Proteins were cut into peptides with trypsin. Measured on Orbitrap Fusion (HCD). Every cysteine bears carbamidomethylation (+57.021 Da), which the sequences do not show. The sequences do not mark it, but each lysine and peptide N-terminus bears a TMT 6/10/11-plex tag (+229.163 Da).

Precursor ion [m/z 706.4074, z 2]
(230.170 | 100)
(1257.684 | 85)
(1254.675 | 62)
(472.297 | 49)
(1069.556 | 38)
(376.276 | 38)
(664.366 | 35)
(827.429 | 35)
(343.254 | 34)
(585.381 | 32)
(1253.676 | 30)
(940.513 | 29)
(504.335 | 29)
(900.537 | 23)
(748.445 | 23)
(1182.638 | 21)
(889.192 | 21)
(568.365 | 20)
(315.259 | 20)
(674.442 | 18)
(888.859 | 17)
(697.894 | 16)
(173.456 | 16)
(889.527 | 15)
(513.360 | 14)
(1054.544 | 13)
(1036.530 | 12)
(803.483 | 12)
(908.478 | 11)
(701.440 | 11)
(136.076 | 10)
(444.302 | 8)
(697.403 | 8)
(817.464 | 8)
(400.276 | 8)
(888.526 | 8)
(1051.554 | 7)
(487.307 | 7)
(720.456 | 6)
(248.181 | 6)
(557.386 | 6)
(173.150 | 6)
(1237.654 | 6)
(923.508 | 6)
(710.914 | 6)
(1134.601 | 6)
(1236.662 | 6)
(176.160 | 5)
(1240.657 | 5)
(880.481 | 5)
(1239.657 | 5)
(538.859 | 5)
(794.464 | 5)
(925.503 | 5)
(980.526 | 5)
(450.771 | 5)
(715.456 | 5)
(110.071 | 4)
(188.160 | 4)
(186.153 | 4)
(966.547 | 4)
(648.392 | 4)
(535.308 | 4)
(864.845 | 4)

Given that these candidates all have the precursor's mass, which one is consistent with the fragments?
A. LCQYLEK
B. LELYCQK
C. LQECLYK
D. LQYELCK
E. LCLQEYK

The answer is B. b and y ions matched to peaks: 4 for A, 12 for B, 4 for C, 4 for D and 4 for E.

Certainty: 99%
Peaks accounted for:
- 136.08: immonium Y
- 230.17: cleaved tag
- 315.26: a(1)
- 343.25: b(1)
- 376.28: y(1)
- 444.30: a(2)
- 472.30: b(2)
- 487.31: y(2)-NH3
- 504.34: y(2)
- 557.39: a(3)
- 585.38: b(3)
- 664.37: y(3)
- 697.40: p-H2O²⁺
- 697.89: p-NH3²⁺
- 748.45: b(4)
- 827.43: y(4)
- 880.48: a(5)
- 908.48: b(5)
- 940.51: y(5)
- 1036.53: b(6)
- 1051.55: y(6)-H2O
- 1069.56: y(6)